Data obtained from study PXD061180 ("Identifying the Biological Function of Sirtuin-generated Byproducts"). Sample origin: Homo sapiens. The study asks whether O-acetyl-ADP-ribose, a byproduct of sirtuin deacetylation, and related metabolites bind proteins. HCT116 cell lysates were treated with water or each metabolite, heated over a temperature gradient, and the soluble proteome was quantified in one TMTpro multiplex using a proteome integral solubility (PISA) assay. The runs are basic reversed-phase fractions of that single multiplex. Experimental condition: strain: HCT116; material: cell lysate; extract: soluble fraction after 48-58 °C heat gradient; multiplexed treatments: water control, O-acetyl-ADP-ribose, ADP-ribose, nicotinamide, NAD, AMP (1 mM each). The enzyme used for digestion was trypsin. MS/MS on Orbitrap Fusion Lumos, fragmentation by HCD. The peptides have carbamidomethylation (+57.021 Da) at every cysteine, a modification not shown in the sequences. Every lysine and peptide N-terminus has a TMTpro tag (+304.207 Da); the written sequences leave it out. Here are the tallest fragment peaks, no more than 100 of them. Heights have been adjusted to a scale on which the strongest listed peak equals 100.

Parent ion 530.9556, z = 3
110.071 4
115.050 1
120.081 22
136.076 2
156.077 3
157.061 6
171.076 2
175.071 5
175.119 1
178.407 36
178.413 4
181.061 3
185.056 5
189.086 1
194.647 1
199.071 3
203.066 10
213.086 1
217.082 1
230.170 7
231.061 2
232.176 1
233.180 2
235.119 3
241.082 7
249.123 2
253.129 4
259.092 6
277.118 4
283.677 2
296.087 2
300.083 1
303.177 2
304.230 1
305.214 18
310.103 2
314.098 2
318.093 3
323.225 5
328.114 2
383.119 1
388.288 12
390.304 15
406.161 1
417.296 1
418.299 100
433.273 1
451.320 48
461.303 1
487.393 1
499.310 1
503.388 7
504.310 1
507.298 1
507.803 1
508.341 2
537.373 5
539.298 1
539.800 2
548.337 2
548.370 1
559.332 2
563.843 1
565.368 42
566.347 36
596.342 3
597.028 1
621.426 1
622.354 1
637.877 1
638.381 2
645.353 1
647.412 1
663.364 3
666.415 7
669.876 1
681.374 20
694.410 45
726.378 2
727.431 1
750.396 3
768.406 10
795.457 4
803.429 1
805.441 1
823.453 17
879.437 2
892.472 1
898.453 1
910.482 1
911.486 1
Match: LFEESDDK, 99%
Monoisotopic mass: 1589.8434 Da
Bonds covered: 7 of 7
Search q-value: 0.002
Protein match: 17S U2 SnRNP complex component HTATSF1 (HTATSF1, O43719)
Species: Homo sapiens
Order not fixed by the main ion series: none
Interpreted peaks:
| m/z | ion |
|---|---|
| 120.081 | imm F |
| 175.071 | internal SD-CO |
| 185.056 | internal SD-H2O |
| 189.086 | internal ES-CO |
| 199.071 | internal ES-H2O |
| 203.066 | internal SD |
| 217.082 | internal ES |
| 231.061 | internal DD |
| 241.082 | internal EE-H2O |
| 249.123 | internal FE-CO |
| 259.092 | internal EE |
| 277.118 | internal FE |
| 283.677 | y2++ |
| 300.083 | internal SDD-H2O |
| 305.214 | whole tag |
| 318.093 | internal SDD |
| 390.304 | a1 |
| 406.161 | internal FEE |
| 418.299 | b1 |
| 451.320 | y1 |
| 537.373 | a2 |
| 548.337 | y2-H2O |
| 565.368 | b2 |
| 566.347 | y2 |
| 663.364 | y3-H2O |
| 666.415 | a3 |
| 681.374 | y3 |
| 694.410 | b3 |
| 750.396 | y4-H2O |
| 768.406 | y4 |
| 795.457 | a4 |
| 805.441 | b4-H2O |
| 823.453 | b4 |
| 879.437 | y5-H2O |
| 892.472 | b5-H2O |
| 910.482 | b5 |